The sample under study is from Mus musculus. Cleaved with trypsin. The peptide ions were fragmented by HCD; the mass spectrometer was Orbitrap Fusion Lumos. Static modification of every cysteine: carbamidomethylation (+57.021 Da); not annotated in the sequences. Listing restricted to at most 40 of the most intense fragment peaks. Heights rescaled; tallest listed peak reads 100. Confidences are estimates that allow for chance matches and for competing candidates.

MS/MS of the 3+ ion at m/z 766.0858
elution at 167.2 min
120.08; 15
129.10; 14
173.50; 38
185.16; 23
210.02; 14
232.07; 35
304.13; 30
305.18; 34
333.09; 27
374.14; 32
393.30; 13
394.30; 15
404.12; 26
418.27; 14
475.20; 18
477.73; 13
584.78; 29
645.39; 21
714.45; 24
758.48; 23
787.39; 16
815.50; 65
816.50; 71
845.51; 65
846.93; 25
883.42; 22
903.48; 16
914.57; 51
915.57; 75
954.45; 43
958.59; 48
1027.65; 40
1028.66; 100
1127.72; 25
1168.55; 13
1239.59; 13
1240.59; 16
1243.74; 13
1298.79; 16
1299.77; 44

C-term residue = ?
Lysine, K.

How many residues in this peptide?
It contains 22 residues.

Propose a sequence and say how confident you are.
NKPEVDEAAVDAVLSLNIISAK (0.99)

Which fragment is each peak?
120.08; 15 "none"
129.10; 14 "y1-H2O"
173.50; 38 "none"
185.16; 23 "none"
210.02; 14 "none"
232.07; 35 "none"
304.13; 30 "none"
305.18; 34 "y3"
333.09; 27 "none"
374.14; 32 "none"
393.30; 13 "none"
394.30; 15 "none"
404.12; 26 "none"
418.27; 14 "y4"
475.20; 18 "none"
477.73; 13 "b9 2+"
584.78; 29 "b11 2+"
645.39; 21 "y6"
714.45; 24 "none"
758.48; 23 "y7"
787.39; 16 "none"
815.50; 65 "none"
816.50; 71 "none"
845.51; 65 "y8"
846.93; 25 "none"
883.42; 22 "b8"
903.48; 16 "none"
914.57; 51 "none"
915.57; 75 "none"
954.45; 43 "b9"
958.59; 48 "y9"
1027.65; 40 "none"
1028.66; 100 "none"
1127.72; 25 "none"
1168.55; 13 "b11"
1239.59; 13 "b12"
1240.59; 16 "b12 M+1"
1243.74; 13 "none"
1298.79; 16 "none"
1299.77; 44 "none"

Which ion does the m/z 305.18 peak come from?
Peak at m/z 305.18, assigned y3: the last 3 residues (SAK), charge 1+.

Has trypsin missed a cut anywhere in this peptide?
None present.

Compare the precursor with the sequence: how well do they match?
The error is +1.5 ppm relative to the theoretical m/z of 766.0847.